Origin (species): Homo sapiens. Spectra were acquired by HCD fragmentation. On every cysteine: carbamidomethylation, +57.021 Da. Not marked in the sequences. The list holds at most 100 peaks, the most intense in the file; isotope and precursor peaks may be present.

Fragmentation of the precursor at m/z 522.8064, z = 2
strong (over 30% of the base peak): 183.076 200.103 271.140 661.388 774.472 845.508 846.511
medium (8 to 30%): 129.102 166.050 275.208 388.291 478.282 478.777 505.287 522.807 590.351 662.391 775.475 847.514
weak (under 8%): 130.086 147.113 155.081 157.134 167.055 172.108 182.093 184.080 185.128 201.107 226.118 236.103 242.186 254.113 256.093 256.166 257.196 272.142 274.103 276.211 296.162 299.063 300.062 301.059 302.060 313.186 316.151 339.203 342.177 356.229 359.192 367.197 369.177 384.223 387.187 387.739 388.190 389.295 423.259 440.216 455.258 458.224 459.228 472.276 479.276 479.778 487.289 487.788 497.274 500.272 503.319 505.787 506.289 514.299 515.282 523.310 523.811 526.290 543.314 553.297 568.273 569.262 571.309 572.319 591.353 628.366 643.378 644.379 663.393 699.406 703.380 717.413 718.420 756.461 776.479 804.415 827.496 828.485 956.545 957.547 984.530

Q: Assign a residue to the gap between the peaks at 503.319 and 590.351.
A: For a gap of 87.032, the match is serine (S), with residue mass 87.032.

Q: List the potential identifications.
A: {"AQALASDLKK": "high"}

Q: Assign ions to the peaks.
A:
129.10  y1-H2O
130.09  y1-NH3
147.11  y1
157.13  AL-CO internal
172.11  a2
182.09  b2-H2O
183.08  b2-NH3
184.08  b2-NH3 isotope
185.13  AL internal
200.10  b2
201.11  b2 isotope
242.19  LK internal
254.11  b3-NH3
256.09  ASD-H2O internal
256.17  ALA internal
257.20  y2-H2O
271.14  b3
272.14  b3 isotope
274.10  ASD internal
275.21  y2
276.21  y2 isotope
313.19  QAL internal
316.15  SDL internal
356.23  a4
367.20  b4-NH3
384.22  b4
387.19  LASD internal
387.74  y7++
388.19  LASD internal isotope
388.29  y3
389.30  y3 isotope
423.26  y8++
455.26  b5
478.28  y9-H2O++
478.78  y9-NH3++
479.28  y9-NH3++ isotope
479.78  y9-NH3++ 2nd isotope
487.29  y9++
487.79  y9++ isotope
503.32  y4
522.81  precursor++
523.31  precursor++ isotope
523.81  precursor++ 2nd isotope
590.35  y5
591.35  y5 isotope
643.38  y6-H2O
644.38  y6-H2O isotope
661.39  y6
662.39  y6 isotope
663.39  y6 2nd isotope
756.46  y7-H2O
774.47  y7
775.48  y7 isotope
776.48  y7 2nd isotope
827.50  y8-H2O
828.49  y8-NH3
845.51  y8
846.51  y8 isotope
847.51  y8 2nd isotope
956.55  y9-NH3
957.55  y9-NH3 isotope

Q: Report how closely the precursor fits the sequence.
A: From the calculated m/z, 522.8060, an error of +0.7 ppm follows.

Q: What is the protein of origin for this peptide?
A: Testis-expressed protein 13A (TEX13A, Q9BXU3), residues 104 to 113.

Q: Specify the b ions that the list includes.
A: b2, b3, b4 and b5.